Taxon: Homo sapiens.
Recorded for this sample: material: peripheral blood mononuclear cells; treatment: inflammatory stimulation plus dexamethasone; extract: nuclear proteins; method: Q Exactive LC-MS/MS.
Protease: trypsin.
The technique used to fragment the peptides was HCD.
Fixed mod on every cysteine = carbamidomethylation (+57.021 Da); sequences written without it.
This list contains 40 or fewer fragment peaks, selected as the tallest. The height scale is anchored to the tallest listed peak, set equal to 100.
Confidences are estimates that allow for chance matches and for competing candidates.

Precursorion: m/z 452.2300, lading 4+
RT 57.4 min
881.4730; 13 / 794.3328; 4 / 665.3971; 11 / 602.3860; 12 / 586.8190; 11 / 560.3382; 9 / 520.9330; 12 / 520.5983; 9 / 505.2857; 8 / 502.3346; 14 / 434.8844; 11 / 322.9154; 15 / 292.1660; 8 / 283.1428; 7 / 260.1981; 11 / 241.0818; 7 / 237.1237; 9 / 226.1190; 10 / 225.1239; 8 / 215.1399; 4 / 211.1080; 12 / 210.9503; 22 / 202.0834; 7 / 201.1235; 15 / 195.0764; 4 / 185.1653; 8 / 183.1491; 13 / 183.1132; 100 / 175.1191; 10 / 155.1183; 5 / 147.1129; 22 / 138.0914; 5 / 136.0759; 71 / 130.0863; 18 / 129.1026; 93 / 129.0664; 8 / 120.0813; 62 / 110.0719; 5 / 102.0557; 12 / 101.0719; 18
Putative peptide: EVQ(deam)EFYKDTYNKLK (high); else EVQEFYKDTYNKLK selected as M+1 (very low)
The extra dalton could be deamidation or an isotope peak.
Calculated mass: 1804.8883 Da | Mass error: +1.4 ppm | Precursor neutral mass: 1804.891 Da
Labelled peaks for the first candidate:
147.1129,y1
260.1981,y2
502.3346,y4
665.3971,y5
881.4730,y7
505.2857,y8^2
586.8190,y9^2
129.1026,y1-H2O
130.0863,y1-NH3
211.1080,b2-H2O
102.0557,a1
201.1235,a2
120.0813,Imm-F
136.0759,Imm-Y